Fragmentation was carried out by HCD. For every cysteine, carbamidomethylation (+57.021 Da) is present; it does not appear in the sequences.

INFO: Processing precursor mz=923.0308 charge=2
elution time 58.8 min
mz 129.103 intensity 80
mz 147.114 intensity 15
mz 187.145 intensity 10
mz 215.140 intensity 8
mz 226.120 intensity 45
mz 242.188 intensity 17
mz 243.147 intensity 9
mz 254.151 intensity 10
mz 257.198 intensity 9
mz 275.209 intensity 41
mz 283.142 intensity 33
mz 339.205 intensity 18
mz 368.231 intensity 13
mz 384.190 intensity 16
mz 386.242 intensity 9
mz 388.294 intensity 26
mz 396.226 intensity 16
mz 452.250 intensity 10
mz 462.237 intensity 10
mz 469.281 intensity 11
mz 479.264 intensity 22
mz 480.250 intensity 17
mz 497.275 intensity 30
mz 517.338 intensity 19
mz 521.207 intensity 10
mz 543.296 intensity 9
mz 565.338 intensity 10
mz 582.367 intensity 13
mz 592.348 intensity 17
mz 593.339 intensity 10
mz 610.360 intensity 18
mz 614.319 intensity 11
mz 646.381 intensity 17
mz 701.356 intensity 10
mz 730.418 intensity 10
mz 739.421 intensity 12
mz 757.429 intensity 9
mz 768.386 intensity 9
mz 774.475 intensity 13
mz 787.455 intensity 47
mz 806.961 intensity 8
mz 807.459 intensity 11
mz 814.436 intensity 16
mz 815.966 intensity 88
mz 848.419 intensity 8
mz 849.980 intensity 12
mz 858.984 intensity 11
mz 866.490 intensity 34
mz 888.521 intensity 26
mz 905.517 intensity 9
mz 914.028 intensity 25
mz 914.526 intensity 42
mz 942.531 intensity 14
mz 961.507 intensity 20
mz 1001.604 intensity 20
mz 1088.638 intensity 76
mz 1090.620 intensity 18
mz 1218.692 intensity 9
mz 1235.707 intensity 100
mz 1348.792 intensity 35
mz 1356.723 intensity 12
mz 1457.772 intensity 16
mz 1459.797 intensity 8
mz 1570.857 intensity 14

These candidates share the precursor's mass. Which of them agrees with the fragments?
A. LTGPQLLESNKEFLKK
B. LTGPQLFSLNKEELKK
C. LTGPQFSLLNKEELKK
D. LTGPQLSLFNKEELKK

The answer is LTGPQLFSLNKEELKK, option B.

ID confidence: 99%
Peak annotations: {"y1-H2O+": 129.103, "y1+": 147.114, "a2+": 187.145, "b2+": 215.140, "int PQ": 226.120, "int LK": 242.188, "int NK": 243.147, "b3-H2O+": 254.151, "y2-H2O+": 257.198, "y2+": 275.209, "int GPQ": 283.142, "int PQL": 339.205, "int TGPQ": 384.190, "y3+": 388.294, "int GPQL": 396.226, "int FSLN": 462.237, "a5+": 469.281, "b5-H2O+": 479.264, "b5-NH3+": 480.250, "b5+": 497.275, "y4+": 517.338, "a6+": 582.367, "b6-H2O+": 592.348, "b6-NH3+": 593.339, "b6+": 610.360, "y5+": 646.381, "y12-NH3++": 730.418, "b7-H2O+": 739.421, "b7+": 757.429, "y6+": 774.475, "y13++": 787.455, "y14-H2O++": 806.961, "y14-NH3++": 807.459, "y14++": 815.966, "b15++": 849.980, "y15++": 866.490, "y7+": 888.521, "parent-H2O++": 914.028, "parent-NH3++": 914.526, "y8+": 1001.604, "y9+": 1088.638, "y10+": 1235.707, "y11+": 1348.792, "b13+": 1457.772, "b14+": 1570.857}